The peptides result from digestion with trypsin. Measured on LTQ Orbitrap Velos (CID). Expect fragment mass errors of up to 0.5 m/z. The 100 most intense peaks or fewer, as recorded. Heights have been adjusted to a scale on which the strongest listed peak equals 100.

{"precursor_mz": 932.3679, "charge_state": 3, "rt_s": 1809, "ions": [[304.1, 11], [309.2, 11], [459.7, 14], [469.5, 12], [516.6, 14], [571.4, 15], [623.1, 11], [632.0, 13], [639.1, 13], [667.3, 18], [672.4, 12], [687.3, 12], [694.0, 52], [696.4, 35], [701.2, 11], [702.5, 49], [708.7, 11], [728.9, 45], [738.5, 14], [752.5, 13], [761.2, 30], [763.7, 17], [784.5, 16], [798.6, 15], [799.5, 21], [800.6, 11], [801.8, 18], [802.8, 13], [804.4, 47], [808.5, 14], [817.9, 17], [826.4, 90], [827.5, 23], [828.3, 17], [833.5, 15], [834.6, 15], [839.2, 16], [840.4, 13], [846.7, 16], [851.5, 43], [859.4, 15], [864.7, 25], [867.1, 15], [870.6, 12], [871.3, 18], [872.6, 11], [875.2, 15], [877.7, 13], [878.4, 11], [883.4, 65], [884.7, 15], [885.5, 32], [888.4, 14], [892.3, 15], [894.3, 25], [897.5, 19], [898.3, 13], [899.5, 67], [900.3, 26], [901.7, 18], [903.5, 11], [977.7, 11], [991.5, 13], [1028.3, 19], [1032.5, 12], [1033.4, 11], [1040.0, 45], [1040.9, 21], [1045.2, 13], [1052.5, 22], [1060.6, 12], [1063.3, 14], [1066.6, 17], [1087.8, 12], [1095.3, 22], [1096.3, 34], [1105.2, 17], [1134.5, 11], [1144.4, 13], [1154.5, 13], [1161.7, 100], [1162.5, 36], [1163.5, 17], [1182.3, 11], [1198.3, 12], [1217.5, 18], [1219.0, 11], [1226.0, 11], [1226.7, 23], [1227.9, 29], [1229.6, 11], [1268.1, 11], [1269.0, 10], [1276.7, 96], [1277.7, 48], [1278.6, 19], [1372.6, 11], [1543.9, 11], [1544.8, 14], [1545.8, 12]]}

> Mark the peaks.
m/z 304.1: y2
m/z 804.4: y6
m/z 1032.5: y8
m/z 696.4: y11^2
m/z 761.2: y12^2
m/z 826.4: y13^2
m/z 883.4: y14^2
m/z 1040.0: y16^2
m/z 1161.7: y18^2
m/z 1226.0: y19^2
m/z 851.5: y20^3
m/z 1144.4: b9
m/z 702.5: b11^2
m/z 1045.2: b17^2
m/z 1182.3: b19^2
m/z 694.0: y16^3 or b11-H2O^2
m/z 1276.7: y10 or y20^2

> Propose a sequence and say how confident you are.
NETEDQY[Phospho]ALMEDEDDLPHHEER (0.99)

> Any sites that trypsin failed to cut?
Zero missed sites.

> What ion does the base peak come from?
At m/z 1161.7: y18^2, corresponding to the last 18 residues (DQYALMEDEDDLPHHEER), charge 2+.

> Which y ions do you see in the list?
y2, y6, y8, y11, y12, y13, y14, y16, y18, y19 and y20.

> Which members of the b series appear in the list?
b9, b11, b17 and b19.